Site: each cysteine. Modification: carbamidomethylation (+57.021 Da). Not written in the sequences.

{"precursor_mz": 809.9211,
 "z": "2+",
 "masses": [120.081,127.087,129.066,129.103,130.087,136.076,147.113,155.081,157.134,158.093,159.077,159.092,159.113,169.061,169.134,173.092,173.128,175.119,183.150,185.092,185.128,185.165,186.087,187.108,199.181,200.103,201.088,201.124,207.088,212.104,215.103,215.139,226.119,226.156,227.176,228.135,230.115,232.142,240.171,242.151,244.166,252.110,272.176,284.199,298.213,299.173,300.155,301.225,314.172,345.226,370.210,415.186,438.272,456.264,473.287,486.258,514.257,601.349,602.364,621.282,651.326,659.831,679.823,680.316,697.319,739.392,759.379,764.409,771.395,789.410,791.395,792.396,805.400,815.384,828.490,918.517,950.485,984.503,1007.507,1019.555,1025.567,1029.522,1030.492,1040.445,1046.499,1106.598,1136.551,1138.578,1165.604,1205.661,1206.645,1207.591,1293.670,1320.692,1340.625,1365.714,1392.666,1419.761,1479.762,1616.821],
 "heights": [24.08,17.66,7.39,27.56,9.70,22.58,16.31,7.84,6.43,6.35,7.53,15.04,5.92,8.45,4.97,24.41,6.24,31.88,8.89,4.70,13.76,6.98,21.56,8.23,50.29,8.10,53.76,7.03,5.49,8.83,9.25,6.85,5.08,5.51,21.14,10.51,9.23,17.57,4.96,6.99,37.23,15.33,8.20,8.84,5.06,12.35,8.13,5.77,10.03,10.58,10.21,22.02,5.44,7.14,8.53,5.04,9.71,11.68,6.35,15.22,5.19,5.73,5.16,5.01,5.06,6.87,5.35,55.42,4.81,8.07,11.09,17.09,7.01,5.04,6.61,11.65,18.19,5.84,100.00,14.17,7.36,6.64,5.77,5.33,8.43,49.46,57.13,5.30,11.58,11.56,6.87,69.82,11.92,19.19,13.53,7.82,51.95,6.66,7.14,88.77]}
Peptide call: LLGQAEGWYQQLGR
How sure: almost certain
Modified residues: none; Formula: C73H111N21O21; Mass error: +0.8 ppm; Stretches of unproven order: none
Annotated peaks:
* 1007.507 = y8
* 1207.591 = y10
* 1136.551 = y9
* 764.409 = y6
* 1392.666 = y12
* 199.181 = a2
* 175.119 = y1
* 136.076 = imm Y
* 227.176 = b2
* 950.485 = y7
* 232.142 = y2
* 159.092 = imm W
* 299.173 = LGQ internal
* 601.349 = y5
* 345.226 = y3
* 370.210 = QQL internal
* 284.199 = b3
* 473.287 = y4
* 456.264 = y4-NH3
* 158.093 = y1-NH3

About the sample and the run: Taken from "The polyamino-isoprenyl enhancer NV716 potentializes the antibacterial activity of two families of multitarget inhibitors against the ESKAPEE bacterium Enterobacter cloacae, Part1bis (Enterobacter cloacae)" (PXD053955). The biological material was derived from Enterobacter cloacae. Sample details: strain: ATCC 23355; material: cell lysate; extract: streptavidin enrichment of click-labelled proteins. Proteolysis: trypsin. What were the spectra measured on? Q Exactive Plus. Charge deconvolution was applied to those fragments whose charge was readable.